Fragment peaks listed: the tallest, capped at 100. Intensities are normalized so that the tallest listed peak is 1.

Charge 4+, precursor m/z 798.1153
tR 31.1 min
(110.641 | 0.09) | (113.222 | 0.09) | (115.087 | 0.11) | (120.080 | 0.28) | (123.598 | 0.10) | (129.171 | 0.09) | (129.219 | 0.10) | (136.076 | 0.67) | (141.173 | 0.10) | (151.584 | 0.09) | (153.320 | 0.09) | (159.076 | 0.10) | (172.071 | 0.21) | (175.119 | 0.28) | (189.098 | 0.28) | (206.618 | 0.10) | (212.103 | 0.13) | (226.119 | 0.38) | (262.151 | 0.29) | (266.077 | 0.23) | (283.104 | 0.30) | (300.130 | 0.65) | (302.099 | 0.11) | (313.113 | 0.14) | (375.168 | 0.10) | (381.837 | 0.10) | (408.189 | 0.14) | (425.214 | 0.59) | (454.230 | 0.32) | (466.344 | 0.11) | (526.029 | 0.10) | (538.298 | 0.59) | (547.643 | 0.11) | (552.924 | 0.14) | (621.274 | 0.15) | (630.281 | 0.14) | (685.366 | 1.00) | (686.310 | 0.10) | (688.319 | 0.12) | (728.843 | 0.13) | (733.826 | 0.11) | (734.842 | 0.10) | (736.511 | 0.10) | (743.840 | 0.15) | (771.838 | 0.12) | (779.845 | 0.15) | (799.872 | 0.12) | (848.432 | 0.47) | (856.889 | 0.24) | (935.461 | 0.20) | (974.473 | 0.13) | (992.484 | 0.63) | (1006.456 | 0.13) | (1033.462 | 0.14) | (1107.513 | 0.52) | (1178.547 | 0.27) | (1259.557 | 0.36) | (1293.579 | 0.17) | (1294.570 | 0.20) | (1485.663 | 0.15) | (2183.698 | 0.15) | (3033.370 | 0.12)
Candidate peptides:
  NGQPESEDKYHTTAPQLDADGSYFLYSR: secure
Mods: none | Formula: C139H201N37O50 | Theoretical neutral mass: 3188.4323 Da | Matched intensity: 63% | Cleavages seen: 14 of 27 | Measured neutral mass: 3188.432 Da
Peaks accounted for: 175.119 is y1 | 262.151 is y2 | 425.214 is y3 | 538.298 is y4 | 685.366 is y5 | 848.432 is y6 | 935.461 is y7 | 992.484 is y8 | 1107.513 is y9 | 1178.547 is y10 | 1293.579 is y11 | 172.071 is b2 | 300.130 is b3 | 779.845 is b14²⁺ | 1006.456 is b18²⁺ | 408.189 is y3-NH3 | 974.473 is y8-H2O | 283.104 is b3-NH3 | 1033.462 is b19-NH3²⁺ | 226.119 is int QP | 302.099 is int DAD | 454.230 is int PQLD | 120.080 is imm. F | 136.076 is imm. Y

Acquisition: The enzyme used for digestion was trypsin. The instrument in this experiment was Q Exactive.